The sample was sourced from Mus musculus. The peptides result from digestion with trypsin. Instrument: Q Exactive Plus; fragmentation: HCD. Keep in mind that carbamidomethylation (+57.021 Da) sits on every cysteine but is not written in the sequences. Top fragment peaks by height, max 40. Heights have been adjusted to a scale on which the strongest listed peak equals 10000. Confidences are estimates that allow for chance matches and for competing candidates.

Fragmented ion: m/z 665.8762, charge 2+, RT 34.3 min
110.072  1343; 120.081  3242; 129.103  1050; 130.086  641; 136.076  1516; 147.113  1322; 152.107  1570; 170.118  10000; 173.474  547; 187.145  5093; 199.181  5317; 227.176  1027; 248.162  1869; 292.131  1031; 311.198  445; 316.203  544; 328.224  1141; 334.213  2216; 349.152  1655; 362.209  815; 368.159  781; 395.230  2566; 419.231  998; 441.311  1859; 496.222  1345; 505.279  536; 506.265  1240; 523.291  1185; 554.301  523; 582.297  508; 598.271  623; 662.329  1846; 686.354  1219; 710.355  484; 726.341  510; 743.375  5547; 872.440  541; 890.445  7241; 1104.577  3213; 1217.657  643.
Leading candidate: ILK[hydroxyisobutyryl]FGYQFTK [good, 90%]
Molecular formula: C66H99N13O16; Calculated mass: 1329.7333 Da; Error: +3.4 ppm; Explained intensity: 70%; Backbone bonds with an ion: 9 of 9; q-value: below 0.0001; From protein: Tropomodulin-2 (Tmod2, Q9JKK7); Measured neutral mass: 1329.738 Da; Residues whose order the peaks leave open: none
Ion assignments:
110.072  1343 ?; 120.081  3242 Imm-F; 129.103  1050 y1-18; 130.086  641 y1-17; 136.076  1516 Imm-Y; 147.113  1322 y1; 152.107  1570 ?; 170.118  10000 ?; 173.474  547 ?; 187.145  5093 ?; 199.181  5317 a2; 227.176  1027 b2; 248.162  1869 y2; 292.131  1031 int. YQ; 311.198  445 ?; 316.203  544 ?; 328.224  1141 int. LK[hydroxyisobutyryl]; 334.213  2216 int. K[hydroxyisobutyryl]F-28; 349.152  1655 int. GYQ; 362.209  815 int. K[hydroxyisobutyryl]F; 368.159  781 int. FGY; 395.230  2566 y3; 419.231  998 int. K[hydroxyisobutyryl]FG; 441.311  1859 b3; 496.222  1345 int. FGYQ; 505.279  536 y4-18; 506.265  1240 y4-17; 523.291  1185 y4; 554.301  523 ?; 582.297  508 int. K[hydroxyisobutyryl]FGY; 598.271  623 ?; 662.329  1846 ?; 686.354  1219 y5; 710.355  484 ?; 726.341  510 y6-17; 743.375  5547 y6; 872.440  541 y7-18; 890.445  7241 y7; 1104.577  3213 y8; 1217.657  643 y9.